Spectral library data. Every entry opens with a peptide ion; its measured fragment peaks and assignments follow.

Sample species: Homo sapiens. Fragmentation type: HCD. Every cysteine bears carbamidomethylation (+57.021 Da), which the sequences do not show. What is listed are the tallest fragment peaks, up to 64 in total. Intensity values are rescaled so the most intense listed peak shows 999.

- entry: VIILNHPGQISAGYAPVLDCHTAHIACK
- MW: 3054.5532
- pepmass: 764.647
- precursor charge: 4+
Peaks
1521.730 72 = y(13)
1325.606 70 = y(11)
1322.683 59
1215.588 46
1212.522 88 = y(10)
1144.552 44
1097.497 94 = y(9)
1088.583 88
1031.465 61
972.561 86 = b(9)
949.464 40
942.513 56
937.464 62 = y(8)
894.413 41
873.495 84
835.347 53
829.421 38
800.407 109 = y(7)
796.887 63 = y(14)^2
761.366 248 = y(13)^2
760.409 152
752.362 45 = y(13)-H2O^2
734.379 68
699.360 76 = y(6)
690.428 54 = b(6)
663.307 113 = y(11)^2
647.322 56
628.323 112 = y(5)
549.248 48 = y(9)^2
516.236 45
491.264 104 = y(4)
478.277 94 = int(ILNH)
450.281 125
425.238 95 = int(PVLD)
396.223 52 = int(PGQI)
378.180 241 = y(3)
365.192 69 = int(LNH)
326.243 78 = b(3)
310.212 38 = int(PVL)
307.143 267 = y(2)
292.129 66 = int(AGY)
289.131 49 = y(2)-H2O
283.139 163 = int(PGQ)
252.109 70 = int(NH)
235.120 45 = int(HP)
235.083 38
232.074 42 = int(AC)
227.175 57 = int(II)
224.114 50 = int(NH-CO)
221.091 60 = int(GY)
213.159 464 = b(2)
199.180 77 = int(II-CO)
197.128 154 = int(PV)
193.097 99 = int(GY-CO)
185.165 999 = a(2)
178.134 42
173.128 81
169.133 187 = int(PV-CO)
147.113 85 = y(1)
136.075 449 = imm Y
133.043 41 = imm C(cam)
130.086 49 = y(1)-NH3
129.102 131 = y(1)-H2O
110.071 232 = imm H
Estimated confidence: firm, 99%